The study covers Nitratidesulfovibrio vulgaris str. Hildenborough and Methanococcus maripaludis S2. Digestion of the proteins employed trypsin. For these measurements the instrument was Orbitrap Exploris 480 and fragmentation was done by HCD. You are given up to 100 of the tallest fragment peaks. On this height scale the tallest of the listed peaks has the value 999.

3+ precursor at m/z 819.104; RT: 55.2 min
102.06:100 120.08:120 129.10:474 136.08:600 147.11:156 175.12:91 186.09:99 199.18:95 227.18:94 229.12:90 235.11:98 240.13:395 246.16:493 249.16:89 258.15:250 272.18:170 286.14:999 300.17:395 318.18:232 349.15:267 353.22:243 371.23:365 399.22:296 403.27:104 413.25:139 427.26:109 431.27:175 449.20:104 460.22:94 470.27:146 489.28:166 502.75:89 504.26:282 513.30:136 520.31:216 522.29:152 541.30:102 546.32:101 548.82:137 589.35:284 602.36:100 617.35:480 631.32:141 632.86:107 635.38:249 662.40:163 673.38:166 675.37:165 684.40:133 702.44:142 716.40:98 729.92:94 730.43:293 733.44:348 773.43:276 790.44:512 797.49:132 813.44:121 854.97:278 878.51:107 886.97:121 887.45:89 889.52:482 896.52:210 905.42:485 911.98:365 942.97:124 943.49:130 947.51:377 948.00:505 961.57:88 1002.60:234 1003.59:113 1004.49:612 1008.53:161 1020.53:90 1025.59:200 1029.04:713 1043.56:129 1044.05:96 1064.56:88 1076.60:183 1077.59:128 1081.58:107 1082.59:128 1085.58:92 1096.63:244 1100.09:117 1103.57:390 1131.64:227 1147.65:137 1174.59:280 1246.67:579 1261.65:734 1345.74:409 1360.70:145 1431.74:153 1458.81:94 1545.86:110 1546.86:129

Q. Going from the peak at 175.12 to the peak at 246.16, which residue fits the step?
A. The peaks are 71.04 apart, matching alanine (A) with residue mass 71.04.

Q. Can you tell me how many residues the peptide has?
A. 22 residues long.

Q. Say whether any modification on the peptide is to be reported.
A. The answer is no.

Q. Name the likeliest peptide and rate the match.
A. {"GDLIYANYSLVDEIVSTIKDAR": 0.99}

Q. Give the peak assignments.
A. y1 = 175.12, y2 = 246.16, y4 = 489.28, y5 = 602.36, y7 = 790.44, y8 = 889.52, y9 = 1002.60, y10 = 1131.64, y11 = 1246.67, y12 = 1345.74, y12 2+ = 673.38, y13 = 1458.81, y13 2+ = 729.92, y14 = 1545.86, y14 2+ = 773.43, y15 2+ = 854.97, y16 2+ = 911.98, y17 2+ = 947.51, y18 2+ = 1029.04, y19 2+ = 1085.58, b3 = 286.14, b4 = 399.22, y18-NH3 2+ = 1020.53, a3 = 258.15, a4 = 371.23, internal YAN = 349.15, imm(E) = 102.06, imm(Y) = 136.08, y17 2+ isotope = 948.00, y14 isotope = 1546.86
Likely interfering peptide: QHLLGLAYQGLNADNLVIDFIK, 3+, precursor 819.11. Ions: y1 = 147.11, y4 = 522.29, y5 = 635.38, b6 = 662.40, b7 = 733.44, y8 = 961.57, y9 = 1076.60, b10 = 1081.58